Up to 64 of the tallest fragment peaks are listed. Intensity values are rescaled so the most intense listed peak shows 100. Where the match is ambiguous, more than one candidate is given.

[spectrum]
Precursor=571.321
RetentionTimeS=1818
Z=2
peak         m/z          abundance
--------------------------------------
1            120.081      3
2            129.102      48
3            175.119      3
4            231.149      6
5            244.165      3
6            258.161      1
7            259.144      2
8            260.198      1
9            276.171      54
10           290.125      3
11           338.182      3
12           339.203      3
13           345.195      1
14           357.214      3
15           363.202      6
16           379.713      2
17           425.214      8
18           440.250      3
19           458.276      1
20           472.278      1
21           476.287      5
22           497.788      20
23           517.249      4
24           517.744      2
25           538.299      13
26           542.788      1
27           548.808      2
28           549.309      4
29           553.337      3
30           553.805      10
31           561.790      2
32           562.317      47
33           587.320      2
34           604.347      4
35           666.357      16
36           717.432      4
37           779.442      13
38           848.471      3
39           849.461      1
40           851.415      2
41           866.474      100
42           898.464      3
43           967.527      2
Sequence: FKSLQLSYR (confidence 99%)
PTMs: none | Molecular formula: C53H84N14O14 | Matched intensity: 74% | Cleavages seen: 8 of 8 | Measured neutral mass: 1140.627 Da | Order not shown by the fragments: none
What each peak is:
imm. F: 120.08
y1: 175.12
b2-H2O: 258.16
b2-NH3: 259.14
b2: 276.17
y2: 338.18
b3-H2O: 345.20
b3: 363.20
y3: 425.21
b4-H2O: 458.28
b4: 476.29
y8 2+: 497.79
y4: 538.30
prec-H2O 2+: 562.32
b5-NH3: 587.32
b5: 604.35
y5: 666.36
b6: 717.43
y6: 779.44
y7-H2O: 848.47
y7: 866.47
b8: 967.53

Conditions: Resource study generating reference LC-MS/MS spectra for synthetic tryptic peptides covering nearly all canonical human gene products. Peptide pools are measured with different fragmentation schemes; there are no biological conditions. The sample: run type: standard. Method used for fragmentation: HCD. Source: synthetic peptides.